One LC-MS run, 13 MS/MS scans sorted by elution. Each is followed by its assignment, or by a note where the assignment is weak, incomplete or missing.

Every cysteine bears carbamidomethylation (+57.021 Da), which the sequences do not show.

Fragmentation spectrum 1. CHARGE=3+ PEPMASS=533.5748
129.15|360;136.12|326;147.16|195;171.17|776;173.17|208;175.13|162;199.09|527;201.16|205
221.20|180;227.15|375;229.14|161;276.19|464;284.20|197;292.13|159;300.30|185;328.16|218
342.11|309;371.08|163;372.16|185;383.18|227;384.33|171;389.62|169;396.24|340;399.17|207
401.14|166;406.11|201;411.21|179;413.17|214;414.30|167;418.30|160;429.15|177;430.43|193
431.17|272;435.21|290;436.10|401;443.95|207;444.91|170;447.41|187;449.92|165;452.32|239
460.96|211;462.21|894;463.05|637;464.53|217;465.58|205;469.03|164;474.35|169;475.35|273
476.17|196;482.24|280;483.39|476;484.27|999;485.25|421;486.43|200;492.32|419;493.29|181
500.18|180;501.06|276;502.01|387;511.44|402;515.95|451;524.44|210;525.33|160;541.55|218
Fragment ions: 147.16 -> y1, 502.01 -> y9++, 199.09 -> b2, 328.16 -> b3, 399.17 -> b4, 449.92 -> b9++, 129.15 -> y1-H2O, 431.17 -> y4-H3PO4, 171.17 -> a2, 500.18 -> b5 or b10++
Likeliest peptide: VVEATPEDGTASS[Phospho]QK - possible, 55%; else VVEATPEDGTAS[Phospho]SQK - unlikely, 35%
Positional isomers that this scan does not fully resolve.

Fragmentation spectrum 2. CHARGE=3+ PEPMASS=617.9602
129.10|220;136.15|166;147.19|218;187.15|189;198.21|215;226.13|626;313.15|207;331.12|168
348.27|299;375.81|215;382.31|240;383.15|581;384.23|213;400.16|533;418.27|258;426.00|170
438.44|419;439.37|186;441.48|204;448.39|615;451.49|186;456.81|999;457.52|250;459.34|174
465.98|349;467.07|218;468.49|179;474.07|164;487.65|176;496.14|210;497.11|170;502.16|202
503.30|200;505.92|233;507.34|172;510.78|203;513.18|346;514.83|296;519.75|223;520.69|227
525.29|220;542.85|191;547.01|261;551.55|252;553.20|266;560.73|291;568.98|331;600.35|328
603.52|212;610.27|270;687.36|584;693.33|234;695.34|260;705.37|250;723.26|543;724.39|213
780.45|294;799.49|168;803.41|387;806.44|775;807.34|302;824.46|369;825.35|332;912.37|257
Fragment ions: 147.19 -> y1, 803.41 -> y7, 514.83 -> y9++, 553.20 -> b6, 610.27 -> b7, 723.26 -> b8, 824.46 -> b9, 568.98 -> b12++, 129.10 -> y1-H2O, 331.12 -> y3-H3PO4, 418.27 -> y4-H3PO4, 525.29 -> b11++ or a6, 705.37 -> y7-H3PO4 or b8-H2O, 724.39 -> b8 isotope
Likeliest peptide: IGGTHSGLTPQSSISS[Phospho]DK - possible, 55%; else IGGTHSGLTPQSSIS[Phospho]SDK - unlikely, 35%; else IGGTHSGLTPQSS[Phospho]ISSDK - unlikely, 5%
Positional isomers that this scan does not fully resolve.

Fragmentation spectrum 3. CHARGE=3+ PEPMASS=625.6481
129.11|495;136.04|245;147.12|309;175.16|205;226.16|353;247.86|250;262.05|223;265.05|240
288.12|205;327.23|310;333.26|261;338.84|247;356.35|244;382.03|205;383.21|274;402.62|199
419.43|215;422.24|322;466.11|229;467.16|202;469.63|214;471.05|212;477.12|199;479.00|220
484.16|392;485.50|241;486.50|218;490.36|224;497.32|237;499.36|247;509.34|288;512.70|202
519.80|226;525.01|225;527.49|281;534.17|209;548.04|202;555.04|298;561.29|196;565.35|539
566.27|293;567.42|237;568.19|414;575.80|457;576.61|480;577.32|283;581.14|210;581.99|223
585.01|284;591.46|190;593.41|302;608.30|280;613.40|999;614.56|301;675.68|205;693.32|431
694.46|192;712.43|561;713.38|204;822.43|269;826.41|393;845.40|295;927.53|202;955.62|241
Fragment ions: 175.16 -> y1, 288.12 -> y2, 383.21 -> b3, 484.16 -> b4, 613.40 -> b5, 712.43 -> b6, 826.41 -> b7, 955.62 -> b8, 565.35 -> y5-H3PO4, 693.32 -> y6-H3PO4, 129.11 -> a1, 593.41 -> precursor-H3PO4+++, 614.56 -> b5 isotope, 694.46 -> y6-H3PO4 isotope, 713.38 -> b6 isotope
Likeliest peptide: RLLTEVNEEQAS[Phospho]HLR - confident, 99%
Theoretical neutral mass: 1873.9047 Da | Error: +9.4 ppm | Matched intensity: 31% | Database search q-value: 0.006

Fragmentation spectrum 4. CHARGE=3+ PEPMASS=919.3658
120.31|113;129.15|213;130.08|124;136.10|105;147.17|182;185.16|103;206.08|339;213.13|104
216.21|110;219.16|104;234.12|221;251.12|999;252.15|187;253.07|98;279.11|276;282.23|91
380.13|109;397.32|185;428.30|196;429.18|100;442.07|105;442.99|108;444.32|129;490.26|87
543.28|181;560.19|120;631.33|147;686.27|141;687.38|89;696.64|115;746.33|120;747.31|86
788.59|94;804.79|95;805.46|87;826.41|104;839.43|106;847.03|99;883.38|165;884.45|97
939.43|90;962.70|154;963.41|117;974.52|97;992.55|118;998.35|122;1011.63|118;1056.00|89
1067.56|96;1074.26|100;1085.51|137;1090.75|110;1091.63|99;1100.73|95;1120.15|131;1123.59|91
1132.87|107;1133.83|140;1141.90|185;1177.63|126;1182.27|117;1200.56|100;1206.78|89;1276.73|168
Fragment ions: 147.17 -> y1, 234.12 -> y2, 397.32 -> y3, 560.19 -> y4, 631.33 -> y5, 746.33 -> y6, 883.38 -> y7, 998.35 -> y8, 1085.51 -> y9, 1200.56 -> y10, 1011.63 -> y17++, 279.11 -> b2, 380.13 -> b3, 129.15 -> y1-H2O, 251.12 -> a2, 543.28 -> y4-NH3 or y9++, 962.70 -> y17-H3PO4++ or y16++, 136.10 -> Imm-Y, 884.45 -> y7 isotope
Likeliest peptide: MFTSTS[Phospho]PRNSS[Phospho]SLDSDHDAYYSK - unlikely, 20%; else MFTSTS[Phospho]PRNSSS[Phospho]LDSDHDAYYSK - unlikely, 20%; else MFTS[Phospho]TSPRNSS[Phospho]SLDSDHDAYYSK - unlikely, 10%; else MFTS[Phospho]TSPRNSSS[Phospho]LDSDHDAYYSK - unlikely, 10%
Positional isomers that this scan does not fully resolve.

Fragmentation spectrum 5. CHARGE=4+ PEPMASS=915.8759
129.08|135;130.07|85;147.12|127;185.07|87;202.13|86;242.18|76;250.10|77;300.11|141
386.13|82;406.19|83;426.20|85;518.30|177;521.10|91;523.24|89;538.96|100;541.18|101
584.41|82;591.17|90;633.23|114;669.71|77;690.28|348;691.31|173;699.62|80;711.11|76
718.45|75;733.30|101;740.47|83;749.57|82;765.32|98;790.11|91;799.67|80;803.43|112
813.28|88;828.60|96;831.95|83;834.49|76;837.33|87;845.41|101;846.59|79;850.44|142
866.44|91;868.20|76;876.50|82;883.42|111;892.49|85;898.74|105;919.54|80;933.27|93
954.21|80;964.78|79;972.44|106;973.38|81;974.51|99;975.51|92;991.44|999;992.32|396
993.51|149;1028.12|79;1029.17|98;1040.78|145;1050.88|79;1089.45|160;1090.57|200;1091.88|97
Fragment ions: 147.12 -> y1, 406.19 -> y4, 521.10 -> y5, 765.32 -> y7, 991.44 -> y9, 1090.57 -> y10, 813.28 -> y22+++, 584.41 -> b11++, 129.08 -> y1-H2O, 834.49 -> y15-H3PO4++, 972.44 -> b10-H3PO4, 973.38 -> b10-H3PO4 isotope, 992.32 -> y9 isotope
Likeliest peptide: GSSDSNIKNS[Phospho]PGGNSVGQES[Phospho]ELEHVPEEDDSGDK - possible, 45%; else GSSDS[Phospho]NIKNSPGGNSVGQES[Phospho]ELEHVPEEDDSGDK - unlikely, 15%; else GSS[Phospho]DSNIKNSPGGNSVGQES[Phospho]ELEHVPEEDDSGDK - unlikely, 15%; else GS[Phospho]SDSNIKNSPGGNSVGQES[Phospho]ELEHVPEEDDSGDK - unlikely, 10%
Positional isomers that this scan does not fully resolve.

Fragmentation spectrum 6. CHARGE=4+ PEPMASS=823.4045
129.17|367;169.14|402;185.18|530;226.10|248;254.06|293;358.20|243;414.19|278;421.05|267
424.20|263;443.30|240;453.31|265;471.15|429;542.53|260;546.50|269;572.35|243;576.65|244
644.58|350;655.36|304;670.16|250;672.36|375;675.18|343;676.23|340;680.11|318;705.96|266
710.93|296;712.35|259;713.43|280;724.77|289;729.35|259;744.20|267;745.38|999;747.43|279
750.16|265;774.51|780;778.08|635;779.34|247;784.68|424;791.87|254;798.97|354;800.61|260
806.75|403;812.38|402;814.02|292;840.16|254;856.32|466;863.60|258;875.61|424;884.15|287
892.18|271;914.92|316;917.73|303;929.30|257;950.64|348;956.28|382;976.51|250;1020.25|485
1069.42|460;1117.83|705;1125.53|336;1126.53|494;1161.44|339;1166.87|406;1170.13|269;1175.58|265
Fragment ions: nothing assigned
Likeliest peptide: no peptide assigned

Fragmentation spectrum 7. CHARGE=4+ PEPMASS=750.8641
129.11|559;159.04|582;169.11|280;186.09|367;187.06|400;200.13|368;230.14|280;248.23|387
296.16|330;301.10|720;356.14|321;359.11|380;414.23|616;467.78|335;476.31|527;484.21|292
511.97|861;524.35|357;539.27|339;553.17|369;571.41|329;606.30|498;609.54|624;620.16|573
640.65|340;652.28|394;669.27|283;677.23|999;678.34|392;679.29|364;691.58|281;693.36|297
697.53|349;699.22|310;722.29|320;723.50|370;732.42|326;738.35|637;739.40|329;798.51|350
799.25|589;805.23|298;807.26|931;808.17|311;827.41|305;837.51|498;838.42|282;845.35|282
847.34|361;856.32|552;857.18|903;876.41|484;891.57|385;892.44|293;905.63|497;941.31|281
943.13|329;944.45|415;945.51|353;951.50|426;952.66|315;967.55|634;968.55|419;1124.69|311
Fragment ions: 248.23 -> y2, 606.30 -> y5, 677.23 -> y6, 669.27 -> y11++, 187.06 -> b2, 301.10 -> b3, 414.23 -> b4, 738.35 -> b7, 837.51 -> b8, 951.50 -> b9, 476.31 -> b9++, 511.97 -> b10++, 129.11 -> y1-H2O, 230.14 -> y2-H2O, 845.35 -> y8-H3PO4, 944.45 -> y9-H3PO4, 941.31 -> y17-H3PO4++, 169.11 -> b2-H2O, 159.04 -> a2, 678.34 -> y6 isotope, 739.40 -> b7 isotope, 838.42 -> b8 isotope, 952.66 -> b9 isotope
Likeliest peptide: DANIKPVVNAAVNDNQS[Phospho]KVS[Phospho]VATEQTK - confident, 98%
Theoretical neutral mass: 2999.4002 Da | Error: +9.0 ppm | Matched intensity: 39% | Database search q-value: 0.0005

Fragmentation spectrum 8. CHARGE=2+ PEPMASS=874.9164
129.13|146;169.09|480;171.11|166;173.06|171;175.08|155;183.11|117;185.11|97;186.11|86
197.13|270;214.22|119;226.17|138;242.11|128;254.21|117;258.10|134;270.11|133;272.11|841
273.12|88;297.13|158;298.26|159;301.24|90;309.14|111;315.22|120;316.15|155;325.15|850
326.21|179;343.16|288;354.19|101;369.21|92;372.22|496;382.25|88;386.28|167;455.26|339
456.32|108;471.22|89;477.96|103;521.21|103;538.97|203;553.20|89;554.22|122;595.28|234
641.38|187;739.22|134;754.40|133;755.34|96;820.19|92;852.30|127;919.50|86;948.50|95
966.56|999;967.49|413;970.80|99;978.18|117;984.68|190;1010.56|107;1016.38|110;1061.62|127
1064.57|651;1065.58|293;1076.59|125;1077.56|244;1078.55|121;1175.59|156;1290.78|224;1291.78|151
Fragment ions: 372.22 -> y3, 553.20 -> y4, 739.22 -> y6, 852.30 -> y7, 967.49 -> y8, 1064.57 -> y9, 173.06 -> b2, 1010.56 -> b10, 129.13 -> y1-H2O, 258.10 -> y2-NH3, 354.19 -> y3-H2O, 455.26 -> y4-H3PO4, 554.22 -> y5-H3PO4, 641.38 -> y6-H3PO4, 966.56 -> y9-H3PO4, 1175.59 -> y10-NH3, 1290.78 -> y12-H3PO4, 242.11 -> b3-H2O, 343.16 -> b4-H2O, 754.40 -> y7-H3PO4 or a8, 456.32 -> y4-H3PO4 isotope, 1065.58 -> y9 isotope
Likeliest peptide: GDSTPVQPDLSVT[Phospho]PQK - confident, 98%
Theoretical neutral mass: 1747.8030 Da | Error: +8.7 ppm | Matched intensity: 43% | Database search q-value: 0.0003

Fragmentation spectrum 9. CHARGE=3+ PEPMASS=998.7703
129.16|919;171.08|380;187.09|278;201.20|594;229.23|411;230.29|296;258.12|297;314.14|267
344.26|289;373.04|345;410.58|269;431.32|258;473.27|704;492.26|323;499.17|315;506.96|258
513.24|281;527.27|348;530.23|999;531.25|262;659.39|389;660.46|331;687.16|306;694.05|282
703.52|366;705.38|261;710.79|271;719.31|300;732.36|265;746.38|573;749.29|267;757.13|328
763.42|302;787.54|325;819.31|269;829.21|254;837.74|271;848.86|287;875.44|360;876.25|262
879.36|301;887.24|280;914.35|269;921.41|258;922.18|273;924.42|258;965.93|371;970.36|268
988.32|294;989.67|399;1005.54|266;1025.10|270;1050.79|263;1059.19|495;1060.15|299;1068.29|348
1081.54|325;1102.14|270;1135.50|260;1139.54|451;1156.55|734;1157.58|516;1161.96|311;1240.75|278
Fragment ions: 473.27 -> y4, 530.23 -> y5, 659.39 -> y6, 746.38 -> y7, 875.44 -> y8, 1156.55 -> y11, 229.23 -> b2, 344.26 -> b3, 431.32 -> b4, 732.36 -> b7, 829.21 -> b15++, 129.16 -> y1-H2O, 513.24 -> y5-NH3, 201.20 -> a2, 531.25 -> y5 isotope, 1157.58 -> y11 isotope
Likeliest peptide: VEDSTEAATEKLS[Phospho]SET[Phospho]PALESEGPQTK - unlikely, 25%; else VEDSTEAATEKLSS[Phospho]ET[Phospho]PALESEGPQTK - unlikely, 20%; else VEDSTEAATEKLS[Phospho]S[Phospho]ETPALESEGPQTK - unlikely, 15%; else VEDSTEAAT[Phospho]EKLSSET[Phospho]PALESEGPQTK - unlikely, 10%
Positional isomers that this scan does not fully resolve.

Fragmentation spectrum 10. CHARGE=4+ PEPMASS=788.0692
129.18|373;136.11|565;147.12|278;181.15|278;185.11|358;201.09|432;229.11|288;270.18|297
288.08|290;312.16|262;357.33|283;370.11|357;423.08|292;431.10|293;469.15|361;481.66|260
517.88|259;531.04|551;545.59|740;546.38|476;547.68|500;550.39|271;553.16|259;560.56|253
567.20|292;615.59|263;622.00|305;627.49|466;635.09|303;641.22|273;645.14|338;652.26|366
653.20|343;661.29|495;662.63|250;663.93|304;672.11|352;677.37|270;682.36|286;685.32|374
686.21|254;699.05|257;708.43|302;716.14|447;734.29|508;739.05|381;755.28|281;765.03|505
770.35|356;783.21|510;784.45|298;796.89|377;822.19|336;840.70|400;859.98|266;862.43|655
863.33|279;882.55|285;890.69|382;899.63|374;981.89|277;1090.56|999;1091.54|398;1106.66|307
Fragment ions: 147.12 -> y1, 734.29 -> y6, 862.43 -> y7, 1090.56 -> y9, 627.49 -> y10++, 796.89 -> y13++, 840.70 -> y14++, 560.56 -> y14+++, 699.05 -> y19+++, 859.98 -> y15-H2O++, 185.11 -> b2-H3PO4, 136.11 -> Imm-Y, 863.33 -> y7 isotope, 1091.54 -> y9 isotope
Likeliest peptide: S[Phospho]DEEHTFETADAGSS[Phospho]ATYPMQCSALRK - unlikely, 15%; else SDEEHTFET[Phospho]ADAGSS[Phospho]ATYPMQCSALRK - unlikely, 15%; else SDEEHTFETADAGS[Phospho]S[Phospho]ATYPMQCSALRK - unlikely, 10%; else S[Phospho]DEEHTFETADAGS[Phospho]SATYPMQCSALRK - unlikely, 10%
Positional isomers that this scan does not fully resolve.

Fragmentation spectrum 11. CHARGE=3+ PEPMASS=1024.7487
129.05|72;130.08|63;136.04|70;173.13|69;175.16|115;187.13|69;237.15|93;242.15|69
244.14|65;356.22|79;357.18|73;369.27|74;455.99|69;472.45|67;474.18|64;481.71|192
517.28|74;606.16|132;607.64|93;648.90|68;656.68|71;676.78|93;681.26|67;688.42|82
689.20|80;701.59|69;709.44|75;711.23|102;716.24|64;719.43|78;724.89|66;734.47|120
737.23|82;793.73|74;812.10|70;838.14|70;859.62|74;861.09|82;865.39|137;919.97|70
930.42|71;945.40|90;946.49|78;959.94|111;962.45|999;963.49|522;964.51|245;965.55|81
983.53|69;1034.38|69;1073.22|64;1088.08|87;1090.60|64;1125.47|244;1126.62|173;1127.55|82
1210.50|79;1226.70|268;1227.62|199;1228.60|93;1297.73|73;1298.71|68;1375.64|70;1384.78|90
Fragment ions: 175.16 -> y1, 606.16 -> y5, 734.47 -> y6, 865.39 -> y7, 962.45 -> y8, 481.71 -> y8++, 1125.47 -> y9, 1226.70 -> y10, 1297.73 -> y11, 1384.78 -> y12, 737.23 -> b12++, 945.40 -> y8-NH3, 711.23 -> b6-H3PO4, 356.22 -> b6-H3PO4++, 1375.64 -> b12-H3PO4, 688.42 -> b12-H3PO4++, 136.04 -> Imm-Y, 963.49 -> y8 isotope, 1126.62 -> y9 isotope, 1227.62 -> y10 isotope, 1298.71 -> y11 isotope
Likeliest peptide: MS[Phospho]DEEHTFETADAGSSATYPMQCSALR - likely, 70%; else MSDEEHT[Phospho]FETADAGSSATYPMQCSALR - unlikely, 20%; else MSDEEHTFET[Phospho]ADAGSSATYPMQCSALR - unlikely, 10%
Positional isomers that this scan does not fully resolve.

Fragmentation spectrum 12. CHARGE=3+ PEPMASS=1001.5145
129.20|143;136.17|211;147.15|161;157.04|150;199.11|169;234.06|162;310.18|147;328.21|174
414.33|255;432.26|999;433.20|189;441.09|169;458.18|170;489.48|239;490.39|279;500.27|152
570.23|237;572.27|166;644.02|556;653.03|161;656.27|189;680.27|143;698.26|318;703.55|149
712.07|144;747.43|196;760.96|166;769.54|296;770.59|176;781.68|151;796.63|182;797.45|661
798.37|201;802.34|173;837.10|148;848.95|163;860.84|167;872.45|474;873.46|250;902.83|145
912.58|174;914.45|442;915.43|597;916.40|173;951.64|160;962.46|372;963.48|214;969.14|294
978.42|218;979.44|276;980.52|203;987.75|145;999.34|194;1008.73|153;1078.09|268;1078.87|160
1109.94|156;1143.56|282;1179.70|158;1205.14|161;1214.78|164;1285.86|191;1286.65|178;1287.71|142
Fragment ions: 147.15 -> y1, 234.06 -> y2, 432.26 -> y4, 872.45 -> y8, 1214.78 -> y12, 570.23 -> b5, 698.26 -> b6, 797.45 -> b7, 489.48 -> b9-H3PO4++, 760.96 -> b14-H3PO4++, 129.20 -> a1 or y1-H2O, 914.45 -> b17-H2O++ or y18++, 1285.86 -> b25-H3PO4++ or y13, 969.14 -> precursor-H3PO4+++, 433.20 -> y4 isotope, 798.37 -> b7 isotope, 873.46 -> y8 isotope
Likeliest peptide: RNSLVKVPT[Phospho]VGS[Phospho]YGVAGATLPETIPTSK - possible, 45%; else RNSLVKVPT[Phospho]VGSY[Phospho]GVAGATLPETIPTSK - unlikely, 30%; else RNSLVKVPTVGS[Phospho]Y[Phospho]GVAGATLPETIPTSK - unlikely, 15%
Positional isomers that this scan does not fully resolve.

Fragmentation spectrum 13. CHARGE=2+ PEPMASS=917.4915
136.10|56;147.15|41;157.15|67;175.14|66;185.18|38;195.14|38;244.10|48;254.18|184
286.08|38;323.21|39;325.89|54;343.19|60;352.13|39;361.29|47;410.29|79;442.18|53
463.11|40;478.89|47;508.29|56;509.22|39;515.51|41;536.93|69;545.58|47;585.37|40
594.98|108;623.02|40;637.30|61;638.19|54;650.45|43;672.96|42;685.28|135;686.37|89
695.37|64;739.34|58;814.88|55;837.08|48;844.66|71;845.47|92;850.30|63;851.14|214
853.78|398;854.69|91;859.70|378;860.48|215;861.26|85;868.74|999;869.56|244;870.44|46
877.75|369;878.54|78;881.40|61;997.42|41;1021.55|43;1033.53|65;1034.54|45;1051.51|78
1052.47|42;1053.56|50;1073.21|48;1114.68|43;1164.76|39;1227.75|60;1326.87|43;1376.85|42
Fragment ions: nothing assigned
Likeliest peptide: unknown

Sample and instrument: Sample origin: Saccharomyces cerevisiae. Proteins reduced/alkylated (TCEP, iodoacetamide), digested with LysC then trypsin, C18 desalted, phosphopeptides enriched with Ti(IV)-IMAC (flow-through kept for total protein); label-free LC-MS/MS on Orbitrap Fusion Lumos. The digesting enzyme was trypsin. Acquisition was done on Orbitrap Fusion Lumos. The fragment scans are low resolution (about ±0.5 m/z).